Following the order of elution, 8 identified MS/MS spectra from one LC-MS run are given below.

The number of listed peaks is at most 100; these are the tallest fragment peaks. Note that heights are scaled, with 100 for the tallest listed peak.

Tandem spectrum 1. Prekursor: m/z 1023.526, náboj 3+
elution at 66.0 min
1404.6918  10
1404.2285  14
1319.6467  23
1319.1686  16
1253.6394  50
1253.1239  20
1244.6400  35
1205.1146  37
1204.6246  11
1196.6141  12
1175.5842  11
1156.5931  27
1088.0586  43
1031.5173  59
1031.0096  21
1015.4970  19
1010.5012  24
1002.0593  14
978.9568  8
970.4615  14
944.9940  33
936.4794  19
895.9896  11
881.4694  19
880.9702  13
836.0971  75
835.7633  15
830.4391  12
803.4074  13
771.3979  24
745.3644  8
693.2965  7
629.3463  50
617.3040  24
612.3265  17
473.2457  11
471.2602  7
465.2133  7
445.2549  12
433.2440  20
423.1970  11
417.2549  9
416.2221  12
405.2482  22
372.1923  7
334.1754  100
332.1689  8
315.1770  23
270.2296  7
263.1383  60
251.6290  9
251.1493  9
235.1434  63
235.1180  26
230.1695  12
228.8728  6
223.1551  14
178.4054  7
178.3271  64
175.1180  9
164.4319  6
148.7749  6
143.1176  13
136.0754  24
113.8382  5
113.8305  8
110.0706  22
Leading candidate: YVAVMPPHIGDQPLTGAYTVTLDGRGPSR, probability 90%
Modifications: none
Chemical formula: C136H214N38O41S
Intensity explained: 46%
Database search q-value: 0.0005
Species: Homo sapiens
Explained peaks: 175.12 is y1 +R, 416.22 is y4 +GPS, 629.35 is y6 +GR, 315.18 is y6²⁺, 880.97 is y17²⁺, 944.99 is y18²⁺ +Q, 1031.01 is y20²⁺ +GD, 1204.62 is y23²⁺ +PHI, 1253.12 is y24²⁺ +P, 263.14 is b2 +YV, 334.18 is b3 +A, 433.24 is b4 +V, 1404.23 is b27²⁺, 612.33 is y6-NH3, 936.48 is y18-NH3²⁺, 1244.64 is y24-NH3²⁺, 235.14 is a2, 405.25 is a4, 332.17 is internal PPH, 423.20 is internal HIGD, 445.25 is internal PPHI, 617.30 is internal PPHIGD, 110.07 is imm(H), 136.08 is imm(Y), 881.47 is y17²⁺ 13C

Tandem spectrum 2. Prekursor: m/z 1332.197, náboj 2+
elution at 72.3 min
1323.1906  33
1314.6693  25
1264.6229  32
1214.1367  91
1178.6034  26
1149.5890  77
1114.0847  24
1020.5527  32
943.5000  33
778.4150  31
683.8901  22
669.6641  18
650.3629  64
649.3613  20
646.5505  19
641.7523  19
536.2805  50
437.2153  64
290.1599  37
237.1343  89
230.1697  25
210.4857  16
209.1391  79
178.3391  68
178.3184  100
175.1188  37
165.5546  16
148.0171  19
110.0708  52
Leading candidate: HVAEVLEYTK[TMT6plex]DEQLESLFQR, probability 99%
Modifications: a TMT 6/10/11-plex tag on K10
Chemical formula: C116[13C]4H188N29[15N]O38
Intensity explained: 74%
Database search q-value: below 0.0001
Species: Homo sapiens
Explained peaks: 175.12 is y1 +R, 650.36 is y5, 1020.55 is y8 +QLE, 1149.59 is y9 +E, 1264.62 is y10 +D, 943.50 is y13²⁺ +YTK[TMT6plex], 1114.08 is y16²⁺ +VLE, 1178.60 is y17²⁺ +E, 1214.14 is y18²⁺ +A, 237.13 is b2 +HV, 437.22 is b4 +AE, 536.28 is b5 +V, 649.36 is b6 +L, 778.42 is b7 +E, 290.16 is b3-H2O, 209.14 is a2, 1323.19 is p-H2O²⁺, 110.07 is imm(H), 230.17 is intact tag

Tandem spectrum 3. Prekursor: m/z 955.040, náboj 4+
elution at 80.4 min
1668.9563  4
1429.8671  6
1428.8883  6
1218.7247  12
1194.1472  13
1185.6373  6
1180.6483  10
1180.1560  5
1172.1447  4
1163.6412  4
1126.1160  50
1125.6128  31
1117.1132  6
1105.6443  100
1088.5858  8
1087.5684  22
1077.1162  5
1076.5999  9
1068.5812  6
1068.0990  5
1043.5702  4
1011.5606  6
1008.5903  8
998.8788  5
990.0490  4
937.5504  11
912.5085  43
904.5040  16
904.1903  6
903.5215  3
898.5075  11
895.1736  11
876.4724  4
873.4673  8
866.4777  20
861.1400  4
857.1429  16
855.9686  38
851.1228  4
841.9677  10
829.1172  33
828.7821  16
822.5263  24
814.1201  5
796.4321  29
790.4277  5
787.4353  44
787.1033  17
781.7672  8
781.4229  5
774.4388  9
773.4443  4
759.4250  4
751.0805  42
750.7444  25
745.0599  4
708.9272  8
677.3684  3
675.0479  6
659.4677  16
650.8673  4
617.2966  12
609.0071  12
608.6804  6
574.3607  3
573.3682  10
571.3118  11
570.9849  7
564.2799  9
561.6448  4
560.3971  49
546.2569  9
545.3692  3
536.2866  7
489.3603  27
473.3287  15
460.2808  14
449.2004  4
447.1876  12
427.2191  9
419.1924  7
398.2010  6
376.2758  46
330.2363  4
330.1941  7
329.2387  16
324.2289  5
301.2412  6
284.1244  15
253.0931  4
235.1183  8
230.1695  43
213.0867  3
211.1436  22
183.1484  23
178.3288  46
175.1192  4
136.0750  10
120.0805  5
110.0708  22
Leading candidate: [TMT6plex]-VMIGENVDEK[TMT6plex]HLPTLDHPIIPADYVAIK[TMT6plex] at M+2, probability 99%
Modifications: a TMT 6/10/11-plex tag on the N-terminus, a TMT 6/10/11-plex tag on K10 and a TMT 6/10/11-plex tag on K28
Chemical formula: C166[13C]12H287N38[15N]3O48S
Intensity explained: 73%
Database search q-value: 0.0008
Species: Homo sapiens
Explained peaks: 376.28 is y1 +K[TMT6plex], 489.36 is y2 +I, 560.40 is y3 +A, 659.47 is y4 +V, 330.24 is y4²⁺, 822.53 is y5 +Y, 937.55 is y6 +D, 1008.59 is y7 +A, 1105.64 is y8 +P, 1218.72 is y9 +I, 329.24 is b1 +[TMT6plex]-V, 460.28 is b2 +M, 573.37 is b3 +I, 759.43 is b5 +GE, 873.47 is b6 +N, 1087.57 is b8 +VD, 787.44 is b10²⁺ +EK[TMT6plex], 855.97 is b11²⁺ +H, 570.98 is b11³⁺, 912.51 is b12²⁺ +L, 608.68 is b12³⁺, 1011.56 is b14²⁺ +PT, 1068.10 is b15²⁺ +L, 1125.61 is b16²⁺ +D, 750.74 is b16³⁺, 1194.15 is b17²⁺ +H, 796.43 is b17³⁺, 828.78 is b18³⁺ +P, 866.48 is b19³⁺ +I, 1117.11 is b16-NH3²⁺, 1185.64 is b17-NH3²⁺, 301.24 is a1, 545.37 is a3, 183.15 is internal LP-CO, 211.14 is internal LP, 235.12 is internal HP, 253.09 is internal DH, 284.12 is internal PAD, 324.23 is internal PII, 427.22 is internal PTLD, 447.19 is internal PADY, 449.20 is internal ADYV, 546.26 is internal PADYV, 564.28 is internal PTLDH, 617.30 is internal PADYVA, 110.07 is imm(H), 136.08 is imm(Y), 230.17 is intact tag, 751.08 is b16³⁺ 13C, 829.12 is b18³⁺ 13C, 1126.12 is b16²⁺ 13C

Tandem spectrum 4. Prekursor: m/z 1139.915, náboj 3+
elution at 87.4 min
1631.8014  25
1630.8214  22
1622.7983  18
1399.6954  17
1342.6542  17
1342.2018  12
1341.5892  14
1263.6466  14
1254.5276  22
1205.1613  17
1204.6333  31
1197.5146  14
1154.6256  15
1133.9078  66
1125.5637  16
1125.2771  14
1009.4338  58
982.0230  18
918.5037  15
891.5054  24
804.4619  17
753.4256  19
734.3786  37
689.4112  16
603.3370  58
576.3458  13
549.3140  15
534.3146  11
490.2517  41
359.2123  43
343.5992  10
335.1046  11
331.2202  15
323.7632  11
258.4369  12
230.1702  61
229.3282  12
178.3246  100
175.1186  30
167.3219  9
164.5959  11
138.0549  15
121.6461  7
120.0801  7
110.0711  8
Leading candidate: [TMT6plex]-EMLMC[Carbamidomethyl]DTSGSIQLSEEQK[TMT6plex]SALAFLNR at M+1, probability 98%
Modifications: a TMT 6/10/11-plex tag on the N-terminus, carbamidomethylation on C5 and a TMT 6/10/11-plex tag on K18
Chemical formula: C139[13C]8H244N36[15N]2O48S3
Intensity explained: 52%
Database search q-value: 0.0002
Species: Homo sapiens
Explained peaks: 175.12 is y1 +R, 549.31 is y4 +FLN, 804.46 is y7 +ALA, 891.51 is y8 +S, 753.43 is y11²⁺ +EQK[TMT6plex], 359.21 is b1 +[TMT6plex]-E, 490.25 is b2 +M, 603.34 is b3 +L, 734.38 is b4 +M, 1009.43 is b6 +C[Carbamidomethyl]D, 1197.51 is b8 +TS, 1254.53 is b9 +G, 1342.65 is b20²⁺, 331.22 is a1, 1133.91 is p-NH3³⁺, 120.08 is imm(F), 230.17 is intact tag

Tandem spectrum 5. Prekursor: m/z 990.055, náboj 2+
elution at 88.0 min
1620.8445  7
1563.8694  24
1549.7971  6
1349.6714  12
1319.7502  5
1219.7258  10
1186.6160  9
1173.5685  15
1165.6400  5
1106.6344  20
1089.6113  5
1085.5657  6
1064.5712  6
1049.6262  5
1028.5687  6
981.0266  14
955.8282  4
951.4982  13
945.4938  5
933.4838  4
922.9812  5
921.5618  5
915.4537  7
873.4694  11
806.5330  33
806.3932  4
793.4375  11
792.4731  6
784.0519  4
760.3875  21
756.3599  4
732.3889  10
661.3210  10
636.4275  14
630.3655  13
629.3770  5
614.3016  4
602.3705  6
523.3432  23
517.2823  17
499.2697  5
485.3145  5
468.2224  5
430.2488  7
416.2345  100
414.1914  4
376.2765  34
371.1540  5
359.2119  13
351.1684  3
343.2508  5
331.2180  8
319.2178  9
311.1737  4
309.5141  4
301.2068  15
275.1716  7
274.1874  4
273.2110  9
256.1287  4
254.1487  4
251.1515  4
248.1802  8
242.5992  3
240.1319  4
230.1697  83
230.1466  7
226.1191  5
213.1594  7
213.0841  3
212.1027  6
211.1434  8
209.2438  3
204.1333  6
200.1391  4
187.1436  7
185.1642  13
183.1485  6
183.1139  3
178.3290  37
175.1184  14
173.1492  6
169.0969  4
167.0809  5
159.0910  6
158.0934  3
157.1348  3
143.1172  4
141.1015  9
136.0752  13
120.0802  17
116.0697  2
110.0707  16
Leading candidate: [TMT6plex]-AN[Deamidated]GMGVIGQDGLLFK[TMT6plex], probability 99%
Modifications: a TMT 6/10/11-plex tag on the N-terminus, deamidation on N2 and a TMT 6/10/11-plex tag on K15
Chemical formula: C83[13C]8H149N19[15N]2O25S
Intensity explained: 48%
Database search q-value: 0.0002
Species: Homo sapiens
Explained peaks: 376.28 is y1 +K[TMT6plex], 523.34 is y2 +F, 636.43 is y3 +L, 806.53 is y5 +GL, 921.56 is y6 +D, 1049.63 is y7 +Q, 1106.63 is y8 +G, 1219.73 is y9 +I, 1563.87 is y13, 301.21 is b1 +[TMT6plex]-A, 416.23 is b2 +N[Deamidated], 661.32 is b5 +GMG, 760.39 is b6 +V, 873.47 is b7 +I, 1173.57 is b10 +GQD, 1089.61 is y8-NH3, 273.21 is a1, 732.39 is a6, 120.08 is imm(F), 230.17 is intact tag

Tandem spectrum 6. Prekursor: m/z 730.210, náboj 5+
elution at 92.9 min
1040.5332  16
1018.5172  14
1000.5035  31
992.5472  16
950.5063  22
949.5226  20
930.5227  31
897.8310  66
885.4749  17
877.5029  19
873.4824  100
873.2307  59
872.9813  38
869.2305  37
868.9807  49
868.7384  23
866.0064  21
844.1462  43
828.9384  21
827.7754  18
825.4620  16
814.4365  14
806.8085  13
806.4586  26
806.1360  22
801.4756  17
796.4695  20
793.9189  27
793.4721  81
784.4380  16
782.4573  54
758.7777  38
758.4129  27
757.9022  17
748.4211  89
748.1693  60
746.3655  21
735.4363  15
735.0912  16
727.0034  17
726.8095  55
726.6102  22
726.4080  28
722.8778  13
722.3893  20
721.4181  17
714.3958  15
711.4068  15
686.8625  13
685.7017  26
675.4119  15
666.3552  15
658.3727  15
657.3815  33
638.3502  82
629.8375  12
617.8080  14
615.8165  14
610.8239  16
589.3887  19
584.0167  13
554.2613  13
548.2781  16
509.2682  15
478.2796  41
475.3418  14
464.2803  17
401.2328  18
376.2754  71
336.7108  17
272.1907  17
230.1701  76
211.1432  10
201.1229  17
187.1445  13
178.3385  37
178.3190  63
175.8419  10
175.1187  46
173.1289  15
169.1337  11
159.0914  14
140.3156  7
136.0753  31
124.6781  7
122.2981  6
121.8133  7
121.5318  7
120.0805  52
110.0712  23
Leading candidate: [TMT6plex]-GQLEAARPLLALERELAAAAAAGGVSEEELVRR at M+1, probability 99%
Modifications: a TMT 6/10/11-plex tag on the N-terminus
Chemical formula: C154[13C]4H270N47[15N]O50
Intensity explained: 38%
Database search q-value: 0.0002
Species: Homo sapiens
Explained peaks: 175.12 is y1 +R, 272.19 is y4²⁺ +LVR, 336.71 is y5²⁺ +E, 401.23 is y6²⁺ +E, 509.27 is y8²⁺ +SE, 615.82 is y11²⁺ +GGV, 686.86 is y13²⁺ +AA, 722.39 is y14²⁺ +A, 757.90 is y15²⁺ +A, 828.94 is y17²⁺ +AA, 885.47 is y18²⁺ +L, 685.70 is y20³⁺ +RE, 827.78 is y24³⁺, 897.83 is y26³⁺ +PL, 657.38 is b4, 478.28 is b7²⁺ +AAR, 675.41 is b11²⁺, 796.47 is b13²⁺ +LE, 711.41 is b18³⁺, 735.09 is b19³⁺ +A, 758.78 is b20³⁺ +A, 782.46 is b21³⁺ +A, 806.14 is b22³⁺ +A, 844.15 is b24³⁺ +GG, 784.44 is y6-NH3, 1000.50 is y8-NH3, 866.01 is b14-NH3²⁺, 930.52 is b15-NH3²⁺, 726.41 is p-H2O⁵⁺, 726.61 is p-NH3⁵⁺, 230.17 is intact tag, 726.81 is p-NH3⁵⁺ 13C, 727.00 is p-NH3⁵⁺ 13C2

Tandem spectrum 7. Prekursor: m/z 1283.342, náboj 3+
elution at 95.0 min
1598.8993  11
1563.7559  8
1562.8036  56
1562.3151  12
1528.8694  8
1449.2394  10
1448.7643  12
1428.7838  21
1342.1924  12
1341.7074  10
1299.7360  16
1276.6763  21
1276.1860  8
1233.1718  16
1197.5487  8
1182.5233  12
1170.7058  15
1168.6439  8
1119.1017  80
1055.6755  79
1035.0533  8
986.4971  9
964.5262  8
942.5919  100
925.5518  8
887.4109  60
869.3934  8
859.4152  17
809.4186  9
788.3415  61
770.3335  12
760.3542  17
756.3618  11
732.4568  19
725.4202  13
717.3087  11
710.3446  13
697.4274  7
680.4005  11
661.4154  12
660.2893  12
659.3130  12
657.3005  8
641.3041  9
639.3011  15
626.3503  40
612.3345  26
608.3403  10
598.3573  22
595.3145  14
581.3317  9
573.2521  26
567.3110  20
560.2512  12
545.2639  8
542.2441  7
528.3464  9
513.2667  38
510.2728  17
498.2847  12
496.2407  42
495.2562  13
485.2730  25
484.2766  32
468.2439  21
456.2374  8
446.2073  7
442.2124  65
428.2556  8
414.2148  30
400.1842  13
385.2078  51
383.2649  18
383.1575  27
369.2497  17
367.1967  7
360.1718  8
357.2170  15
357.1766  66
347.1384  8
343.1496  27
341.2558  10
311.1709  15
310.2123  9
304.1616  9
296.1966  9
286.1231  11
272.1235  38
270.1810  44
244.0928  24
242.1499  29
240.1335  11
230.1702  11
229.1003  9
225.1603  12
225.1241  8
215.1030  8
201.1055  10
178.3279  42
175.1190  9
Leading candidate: IQDVGLVPMGGVMSGAVPAAAAQEAVEEDIPIAK[TMT6plex]ER, probability 99%
Modifications: a TMT 6/10/11-plex tag on K34
Chemical formula: C164[13C]4H280N43[15N]O54S2
Intensity explained: 53%
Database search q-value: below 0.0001
Species: Homo sapiens
Explained peaks: 175.12 is y1 +R, 304.16 is y2 +E, 661.42 is y3 +K[TMT6plex], 732.46 is y4 +A, 942.59 is y6 +PI, 1055.68 is y7 +I, 528.35 is y7²⁺, 1170.71 is y8 +D, 1299.74 is y9 +E, 1428.78 is y10 +E, 1598.90 is y12 +AV, 1035.05 is y17²⁺, 1119.10 is y19²⁺ +PA, 1168.64 is y20²⁺ +V, 1276.19 is y23²⁺ +SGA, 1341.71 is y24²⁺ +M, 1562.32 is y29²⁺, 242.15 is b2 +IQ, 357.18 is b3 +D, 513.27 is b5 +VG, 626.35 is b6 +L, 725.42 is b7 +V, 225.12 is b2-NH3, 495.26 is b5-H2O, 496.24 is b5-NH3, 608.34 is b6-H2O, 485.27 is a5, 598.36 is a6, 697.43 is a7, 240.13 is internal PAA, 270.18 is internal VGL, 272.12 is internal DVG, 286.12 is internal PMG, 310.21 is internal LVP, 311.17 is internal PAAA, 347.14 is internal MSGA, 369.25 is internal VGLV, 385.21 is internal DVGL, 400.18 is internal QDVG, 442.21 is internal PMGGV, 573.25 is internal PMGGVM, 230.17 is intact tag

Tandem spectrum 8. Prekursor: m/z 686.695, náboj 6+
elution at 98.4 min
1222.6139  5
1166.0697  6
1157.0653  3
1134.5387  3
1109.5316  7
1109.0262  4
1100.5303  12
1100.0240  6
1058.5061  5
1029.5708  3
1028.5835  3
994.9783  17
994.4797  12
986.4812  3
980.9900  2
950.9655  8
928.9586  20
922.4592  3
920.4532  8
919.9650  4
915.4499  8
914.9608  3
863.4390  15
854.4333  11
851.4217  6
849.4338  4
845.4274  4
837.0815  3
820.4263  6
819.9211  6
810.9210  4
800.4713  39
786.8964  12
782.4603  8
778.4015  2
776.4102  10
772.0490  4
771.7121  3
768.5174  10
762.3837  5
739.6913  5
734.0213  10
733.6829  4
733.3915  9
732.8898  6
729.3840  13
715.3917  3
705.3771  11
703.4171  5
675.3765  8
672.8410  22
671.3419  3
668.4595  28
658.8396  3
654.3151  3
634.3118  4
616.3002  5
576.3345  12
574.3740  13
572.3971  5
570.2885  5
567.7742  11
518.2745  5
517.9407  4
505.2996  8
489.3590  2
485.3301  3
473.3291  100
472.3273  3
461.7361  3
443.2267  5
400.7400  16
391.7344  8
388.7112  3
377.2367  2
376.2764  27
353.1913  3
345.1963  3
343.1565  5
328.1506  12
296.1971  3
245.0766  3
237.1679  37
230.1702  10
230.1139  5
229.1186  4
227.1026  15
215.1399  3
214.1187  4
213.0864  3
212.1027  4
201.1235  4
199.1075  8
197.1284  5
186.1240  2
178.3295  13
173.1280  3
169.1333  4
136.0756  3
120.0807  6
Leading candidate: [TMT6plex]-FQAEASEK[TMT6plex]DSSSMMQTLLTVTQNVEVPETPK[TMT6plex] at M+2, probability 98%
Modifications: a TMT 6/10/11-plex tag on the N-terminus, a TMT 6/10/11-plex tag on K8 and a TMT 6/10/11-plex tag on K31
Chemical formula: C169[13C]12H297N40[15N]3O60S2
Intensity explained: 66%
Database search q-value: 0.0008
Species: Homo sapiens
Explained peaks: 376.28 is y1 +K[TMT6plex], 473.33 is y2 +P, 237.17 is y2²⁺, 574.37 is y3 +T, 703.42 is y4 +E, 800.47 is y5 +P, 400.74 is y5²⁺, 1028.58 is y7 +EV, 377.24 is b1 +[TMT6plex]-F, 505.30 is b2 +Q, 576.33 is b3 +A, 705.38 is b4 +E, 776.41 is b5 +A, 863.44 is b6 +S, 675.38 is b8²⁺ +EK[TMT6plex], 732.89 is b9²⁺ +D, 819.92 is b11²⁺ +SS, 928.96 is b13²⁺ +SM, 994.48 is b14²⁺ +M, 1058.51 is b15²⁺ +Q, 1109.03 is b16²⁺ +T, 782.46 is y5-H2O, 391.73 is y5-H2O²⁺, 845.43 is b6-H2O, 810.92 is b11-H2O²⁺, 854.43 is b12-H2O²⁺, 920.45 is b13-NH3²⁺, 1100.02 is b16-H2O²⁺, 1100.53 is b16-NH3²⁺, 1157.07 is b17-NH3²⁺, 169.13 is internal VP-CO, 173.13 is internal TV-CO, 186.12 is internal NV-CO, 197.13 is internal VP, 199.11 is internal TP, 201.12 is internal TV, 212.10 is internal QT-H2O, 214.12 is internal NV, 215.14 is internal TL, 227.10 is internal PE, 229.12 is internal VE, 230.11 is internal QT, 328.15 is internal PET, 443.23 is internal VTQN, 120.08 is imm(F), 230.17 is intact tag, 733.39 is b9²⁺ 13C, 820.43 is b11²⁺ 13C, 994.98 is b14²⁺ 13C, 1109.53 is b16²⁺ 13C

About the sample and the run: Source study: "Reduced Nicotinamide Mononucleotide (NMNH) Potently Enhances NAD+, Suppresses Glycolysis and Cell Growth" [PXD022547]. Sample species: Homo sapiens. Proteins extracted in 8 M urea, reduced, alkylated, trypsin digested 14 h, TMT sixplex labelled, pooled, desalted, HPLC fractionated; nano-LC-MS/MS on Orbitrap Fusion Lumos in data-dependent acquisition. Sample details: material: cultured cells. The peptides come from proteins digested with trypsin. Instrument and fragmentation method: Orbitrap Fusion Lumos, HCD.